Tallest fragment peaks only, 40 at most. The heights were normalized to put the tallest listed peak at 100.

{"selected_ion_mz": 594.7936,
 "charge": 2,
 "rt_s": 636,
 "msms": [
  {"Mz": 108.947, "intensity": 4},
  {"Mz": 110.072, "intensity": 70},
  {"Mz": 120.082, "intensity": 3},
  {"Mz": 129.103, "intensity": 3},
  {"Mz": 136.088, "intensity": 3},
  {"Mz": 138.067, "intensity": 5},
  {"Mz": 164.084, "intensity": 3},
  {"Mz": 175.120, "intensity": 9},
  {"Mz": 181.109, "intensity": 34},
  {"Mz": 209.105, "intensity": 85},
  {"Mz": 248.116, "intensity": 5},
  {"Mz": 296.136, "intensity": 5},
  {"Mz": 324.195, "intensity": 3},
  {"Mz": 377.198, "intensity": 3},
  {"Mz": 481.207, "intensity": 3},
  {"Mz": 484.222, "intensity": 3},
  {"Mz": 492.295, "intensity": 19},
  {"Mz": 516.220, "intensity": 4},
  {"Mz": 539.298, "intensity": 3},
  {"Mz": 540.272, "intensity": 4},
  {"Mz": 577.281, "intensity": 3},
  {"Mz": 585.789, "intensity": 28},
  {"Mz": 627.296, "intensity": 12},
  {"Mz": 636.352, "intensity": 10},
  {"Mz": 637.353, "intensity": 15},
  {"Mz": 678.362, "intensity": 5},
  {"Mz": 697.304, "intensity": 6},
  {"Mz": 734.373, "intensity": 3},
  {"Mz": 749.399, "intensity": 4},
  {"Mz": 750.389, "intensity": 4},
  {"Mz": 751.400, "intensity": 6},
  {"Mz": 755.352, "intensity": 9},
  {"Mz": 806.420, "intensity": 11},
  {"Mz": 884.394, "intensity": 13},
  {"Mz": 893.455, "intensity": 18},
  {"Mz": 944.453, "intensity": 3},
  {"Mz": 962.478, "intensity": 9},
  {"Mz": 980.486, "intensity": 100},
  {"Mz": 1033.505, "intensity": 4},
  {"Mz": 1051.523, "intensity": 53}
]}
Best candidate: HASSGAADFVAR
Certainty: almost certain
Next best: none
Chemical formula: C50H77N17O17; Error: +3.6 ppm; Matched intensity: 78%; Backbone bonds with an ion: 8 of 11; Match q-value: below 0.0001; From protein: Aspartate carbamoyltransferase (pyrB, A0A4P6HX06); Location: 109-120; Neutral mass: 1187.573 Da; Stretches of unproven order: A7-D8, F9-A11
Peaks accounted for:
ion	m/z
immonium H	110.072
immonium F	120.082
y1+	175.120
a2+	181.109
b2+	209.105
b3+	296.136
y4+	492.295
prec-H2O++	585.789
y6+	678.362
y7+	749.399
y8+	806.420
y9+	893.455
y10-H2O+	962.478
y10+	980.486
y11-H2O+	1033.505
y11+	1051.523
Further peaks fit a co-eluting peptide: ASM(ox)EQSYMAR (2+), giving y3+ 377.198, y5+ 627.296, y6+ 755.352, y7+ 884.394

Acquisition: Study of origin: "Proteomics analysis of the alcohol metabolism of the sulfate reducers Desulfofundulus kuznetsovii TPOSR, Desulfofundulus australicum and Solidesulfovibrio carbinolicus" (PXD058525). Conditions of this sample: material: cells; genotype: wild type; treatment: electron donor: ethanol; dose: 20 mM; medium: sulfate basal medium with cobalt and vitamin B12; time: mid-exponential phase. The proteins underwent trypsin digestion. Acquired on Orbitrap Exploris 480 with HCD.